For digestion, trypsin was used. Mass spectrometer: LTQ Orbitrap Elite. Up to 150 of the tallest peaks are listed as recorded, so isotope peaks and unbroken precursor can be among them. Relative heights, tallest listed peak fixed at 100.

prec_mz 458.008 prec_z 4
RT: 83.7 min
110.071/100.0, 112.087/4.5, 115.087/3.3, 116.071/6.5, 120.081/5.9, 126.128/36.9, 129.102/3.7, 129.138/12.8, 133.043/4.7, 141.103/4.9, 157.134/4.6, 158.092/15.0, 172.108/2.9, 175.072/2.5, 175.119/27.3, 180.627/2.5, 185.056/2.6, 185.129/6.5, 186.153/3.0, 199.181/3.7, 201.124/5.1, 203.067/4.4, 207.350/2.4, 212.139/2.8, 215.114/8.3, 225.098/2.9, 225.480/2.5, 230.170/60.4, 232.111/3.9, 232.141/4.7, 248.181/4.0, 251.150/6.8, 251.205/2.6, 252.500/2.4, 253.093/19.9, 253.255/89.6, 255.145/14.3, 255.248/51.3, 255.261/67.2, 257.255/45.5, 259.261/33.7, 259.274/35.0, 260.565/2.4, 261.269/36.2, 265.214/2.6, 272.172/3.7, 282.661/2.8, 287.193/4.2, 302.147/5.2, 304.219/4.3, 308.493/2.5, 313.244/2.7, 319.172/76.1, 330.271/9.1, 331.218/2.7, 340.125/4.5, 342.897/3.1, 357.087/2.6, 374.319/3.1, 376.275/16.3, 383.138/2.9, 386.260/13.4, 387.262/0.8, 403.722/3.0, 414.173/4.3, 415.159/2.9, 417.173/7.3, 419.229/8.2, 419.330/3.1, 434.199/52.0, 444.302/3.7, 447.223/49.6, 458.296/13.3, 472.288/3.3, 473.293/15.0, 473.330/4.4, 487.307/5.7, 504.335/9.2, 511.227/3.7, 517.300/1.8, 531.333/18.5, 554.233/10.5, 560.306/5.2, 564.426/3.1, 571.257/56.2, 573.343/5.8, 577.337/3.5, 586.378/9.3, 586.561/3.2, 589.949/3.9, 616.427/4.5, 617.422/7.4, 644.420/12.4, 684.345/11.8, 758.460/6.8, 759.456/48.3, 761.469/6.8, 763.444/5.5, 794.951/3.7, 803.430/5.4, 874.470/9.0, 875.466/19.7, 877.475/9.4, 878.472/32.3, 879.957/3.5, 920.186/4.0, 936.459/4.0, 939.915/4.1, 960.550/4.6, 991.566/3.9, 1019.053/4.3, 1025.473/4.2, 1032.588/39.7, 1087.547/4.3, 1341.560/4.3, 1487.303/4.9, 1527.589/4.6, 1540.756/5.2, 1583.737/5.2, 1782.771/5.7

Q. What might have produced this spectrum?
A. [+229.1629]-GC[+57.0215]IK[+229.1629]DIIHDSGR
Posterior probability: 0.99

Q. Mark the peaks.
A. 175.119 = y1 +R, 232.141 = y2 +G, 319.172 = y3 +S, 434.199 = y4 +D, 571.257 = y5 +H, 684.345 = y6 +I, 287.193 = b1 +[+229.1629]-G, 447.223 = b2 +C[+57.0215], 560.306 = b3 +I, 1032.588 = b5 +K[+229.1629]D, 573.343 = b6(2+) +I, 158.092 = y1-17, 215.114 = y2-17, 302.147 = y3-17, 417.173 = y4-17, 554.233 = y5-17, 419.229 = a2, 340.125 = internal-HDS, 586.378 = internal-IK[+229.1629]D, 110.071 = imm(H), 112.087 = imm(R-17), 133.043 = imm(C(cam)), 230.170 = intact tag, 126.128 = reporter, 129.138 = reporter

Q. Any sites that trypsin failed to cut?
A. Missed cleavages: 1; C-terminal to K4.

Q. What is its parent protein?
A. Large ribosomal subunit protein uL2 (MGAL_10B002447, A0A8B6C5C7), residues 43 to 54.

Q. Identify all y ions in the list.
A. y1, y2, y3, y4, y5 and y6.

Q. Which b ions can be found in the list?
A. b1, b2, b3, b5 and b6.